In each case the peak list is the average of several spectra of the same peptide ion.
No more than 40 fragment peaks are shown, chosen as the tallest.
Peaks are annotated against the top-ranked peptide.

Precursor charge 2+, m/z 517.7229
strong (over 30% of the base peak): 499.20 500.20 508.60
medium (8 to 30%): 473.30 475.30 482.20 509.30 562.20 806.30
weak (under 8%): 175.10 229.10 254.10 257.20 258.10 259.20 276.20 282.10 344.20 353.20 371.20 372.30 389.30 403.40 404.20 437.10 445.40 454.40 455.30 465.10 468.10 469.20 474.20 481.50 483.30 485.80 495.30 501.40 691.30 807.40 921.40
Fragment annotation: 175.10 y1 +R, 404.20 y3 +ND, 475.30 y4 +A, 562.20 y5 +S, 691.30 y6 +E, 806.30 y7 +D, 921.40 y8 +D, 229.10 b2 +LD, 344.20 b3 +D, 473.30 b4 +E, 508.60 parent-H2O²⁺, 474.20 b4 M+1, 807.40 y7 M+1
Best hit: LDDESANDR [99%]
Modified residues: none
Elemental formula: C39H63N13O20
Theoretical neutral mass: 1033.4312 Da
Intensity explained: 35%
From protein: Exosome complex exonuclease dis3 (dis3, P37202)
Protein's organism: Schizosaccharomyces pombe

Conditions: Species of origin: Schizosaccharomyces pombe. Fragmentation was done with CID. The fragment scans are low resolution (about ±0.5 m/z).